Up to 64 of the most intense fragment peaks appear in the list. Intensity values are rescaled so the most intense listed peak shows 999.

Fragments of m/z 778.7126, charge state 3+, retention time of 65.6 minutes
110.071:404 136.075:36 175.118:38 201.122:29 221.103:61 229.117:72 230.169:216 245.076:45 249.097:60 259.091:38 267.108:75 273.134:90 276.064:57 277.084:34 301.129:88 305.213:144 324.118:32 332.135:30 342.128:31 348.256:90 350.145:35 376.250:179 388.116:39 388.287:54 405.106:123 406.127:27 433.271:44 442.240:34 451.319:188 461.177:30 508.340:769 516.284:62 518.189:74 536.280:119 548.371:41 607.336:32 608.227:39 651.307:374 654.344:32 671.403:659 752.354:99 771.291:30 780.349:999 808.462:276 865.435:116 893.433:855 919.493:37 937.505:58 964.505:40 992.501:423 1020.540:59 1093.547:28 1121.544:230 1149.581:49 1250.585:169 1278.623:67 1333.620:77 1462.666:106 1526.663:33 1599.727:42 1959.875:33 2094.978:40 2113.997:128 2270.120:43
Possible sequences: {"(+304.21)-AC(+57.02)DELVEEM(+15.99)EHYGK(+304.21)": "firm, 99%"}
Chemical formula: C87[13C]14H158N20[15N]4O34S2
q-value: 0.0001
Source protein: Procollagen-lysine,2-oxoglutarate 5-dioxygenase 2 (Plod2, Q9R0B9)
Protein positions: 575-588
What each peak is: {"451.319": "y1", "508.340": "y2", "671.403": "y3", "808.462": "y4", "937.505": "y5", "376.250": "b1", "536.280": "b2", "651.307": "b3", "780.349": "b4", "893.433": "b5", "992.501": "b6", "1121.544": "b7", "1250.585": "b8", "1526.663": "b10", "919.493": "y5-H2O", "1020.540": "y6-CH4SO", "1149.581": "y7-CH4SO", "1278.623": "y8-CH4SO", "1333.620": "b9-CH4SO", "1462.666": "b10-CH4SO", "1599.727": "b11-CH4SO", "348.256": "a1", "752.354": "a4", "865.435": "a5", "964.505": "a6", "1093.547": "a7", "201.122": "internal VE-CO", "229.117": "internal VE", "245.076": "internal DE", "249.097": "internal EH-H2O", "259.091": "internal EE", "267.108": "internal EH", "273.134": "internal HY-CO", "276.064": "internal C(+57.02)D", "277.084": "internal EM(+15.99)", "301.129": "internal HY", "388.116": "internal EEM(+15.99)-H2O", "405.106": "internal C(+57.02)DE", "406.127": "internal EEM(+15.99)", "518.189": "internal C(+57.02)DEL", "110.071": "imm(H)", "136.075": "imm(Y)", "305.213": "tag ion"}

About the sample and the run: The sample was obtained from Mus musculus. Conditions of this sample: material: chondrocytes; extract: total protein (unenriched); fraction: 11. Digestion protease: trypsin. Instrument used: Orbitrap Fusion Lumos.